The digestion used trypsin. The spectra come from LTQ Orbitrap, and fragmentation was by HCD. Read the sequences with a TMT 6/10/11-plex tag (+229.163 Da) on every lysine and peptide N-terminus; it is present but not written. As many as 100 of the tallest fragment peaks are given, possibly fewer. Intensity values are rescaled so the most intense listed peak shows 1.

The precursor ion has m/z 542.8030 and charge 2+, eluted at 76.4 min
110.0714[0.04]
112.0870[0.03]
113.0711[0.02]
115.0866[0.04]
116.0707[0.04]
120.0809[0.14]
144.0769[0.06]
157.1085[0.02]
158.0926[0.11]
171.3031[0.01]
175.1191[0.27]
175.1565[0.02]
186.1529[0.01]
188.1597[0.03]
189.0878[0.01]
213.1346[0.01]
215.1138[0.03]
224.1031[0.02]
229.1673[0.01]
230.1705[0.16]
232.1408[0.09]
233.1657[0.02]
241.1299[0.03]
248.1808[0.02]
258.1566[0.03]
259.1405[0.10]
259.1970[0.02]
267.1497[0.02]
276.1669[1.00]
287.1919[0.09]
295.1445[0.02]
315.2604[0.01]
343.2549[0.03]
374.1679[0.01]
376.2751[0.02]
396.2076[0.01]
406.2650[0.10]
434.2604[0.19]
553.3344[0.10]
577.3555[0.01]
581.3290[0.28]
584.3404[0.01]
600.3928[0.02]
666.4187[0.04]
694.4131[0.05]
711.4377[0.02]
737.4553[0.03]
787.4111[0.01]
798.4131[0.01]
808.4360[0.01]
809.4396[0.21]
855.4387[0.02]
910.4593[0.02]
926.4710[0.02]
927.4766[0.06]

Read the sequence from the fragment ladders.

The precursor at m/z 542.8030 with charge 2+ has a neutral mass of 1083.591 Da.

From a start of water plus a proton (19.018), the y ions read from the C-terminal end:
y1 175.1191: +156.1013 = R
y2 276.1669: +101.0478 = T
y ion 798.4131: +522.2462 = an open gap
Difference between MH+ and the last y ion: 286.19 = G with the terminal +229.16

b series | from N-terminus | start H+ (1.007):
b1 287.1919: +286.1846 = G with the terminal +229.16
b2 434.2604: +147.0685 = F
b3 581.3290: +147.0686 = F
b4 694.4131: +113.0841 = L/I
b5 809.4396: +115.0265 = D
Difference between MH+ less water and the last b ion: 257.15 = possibly R + T

Matched to GFFIDTR, 1083.592 Da calc. The ladders do not distinguish L from I.

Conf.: confident
Peak identities:
112.0870	Imm-R-NH3
120.0809	Imm-F
157.1085	y(1)-H2O
158.0926	y(1)-NH3
175.1191	y(1)
230.1705	tag ion
258.1566	y(2)-H2O
259.1405	y(2)-NH3
259.1970	a(1)
267.1497	int(FF-CO)
276.1669	y(2)
287.1919	b(1)
295.1445	int(FF)
374.1679	y(3)-NH3
406.2650	a(2)
434.2604	b(2)
553.3344	a(3)
581.3290	b(3)
666.4187	a(4)
694.4131	b(4)
798.4131	y(6)
809.4396	b(5)